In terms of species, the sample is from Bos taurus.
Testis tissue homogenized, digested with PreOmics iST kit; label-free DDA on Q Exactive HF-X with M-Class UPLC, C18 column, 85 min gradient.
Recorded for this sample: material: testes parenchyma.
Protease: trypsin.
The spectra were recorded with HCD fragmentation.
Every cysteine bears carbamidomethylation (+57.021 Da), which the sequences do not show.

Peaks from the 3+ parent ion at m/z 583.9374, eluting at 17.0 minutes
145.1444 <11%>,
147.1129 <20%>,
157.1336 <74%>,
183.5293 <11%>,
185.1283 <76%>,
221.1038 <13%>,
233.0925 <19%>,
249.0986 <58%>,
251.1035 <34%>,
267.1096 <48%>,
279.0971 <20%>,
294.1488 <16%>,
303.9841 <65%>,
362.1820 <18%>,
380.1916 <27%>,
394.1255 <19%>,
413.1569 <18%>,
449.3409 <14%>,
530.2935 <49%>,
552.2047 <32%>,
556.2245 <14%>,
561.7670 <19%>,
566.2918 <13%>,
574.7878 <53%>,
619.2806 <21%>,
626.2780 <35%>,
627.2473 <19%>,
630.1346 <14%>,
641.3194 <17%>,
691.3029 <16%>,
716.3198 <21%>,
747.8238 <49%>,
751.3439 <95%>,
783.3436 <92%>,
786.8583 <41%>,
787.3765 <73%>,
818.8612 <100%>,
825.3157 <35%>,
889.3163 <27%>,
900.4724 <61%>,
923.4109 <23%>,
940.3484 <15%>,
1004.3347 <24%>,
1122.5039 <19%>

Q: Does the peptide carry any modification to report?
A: Yes. Mods: oxidation on M14.

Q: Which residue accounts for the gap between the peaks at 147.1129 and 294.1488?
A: It works out to 147.0359, which fits methionine (M) with oxidation (residue mass 147.0354).

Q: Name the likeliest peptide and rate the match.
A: IAANEEAQDKEEQM[+15.9949]K
Estimated confidence: 99%

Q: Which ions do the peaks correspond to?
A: y1 (147.1129), y2 (294.1488), y7 (923.4109), y9 (1122.5039), y9^2+ (561.7670), y10^2+ (626.2780), y12^2+ (747.8238), y13^2+ (783.3436), y14^2+ (818.8612), b2 (185.1283), y13-CH4SO^2+ (751.3439), y14-CH4SO^2+ (786.8583), a2 (157.1336)

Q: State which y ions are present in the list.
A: y1, y2, y7, y9, y10, y12, y13 and y14.

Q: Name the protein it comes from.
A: Nuclear autoantigenic sperm protein (NASP, Q2T9P4), residues 447 to 461.

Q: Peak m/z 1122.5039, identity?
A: The peak at m/z 1122.5039 belongs to y9, i.e. the last 9 residues (AQDKEEQMK), charge 1+.

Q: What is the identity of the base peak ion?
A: m/z 818.8612: y14^2+, the last 14 residues (AANEEAQDKEEQMK), charge 2+.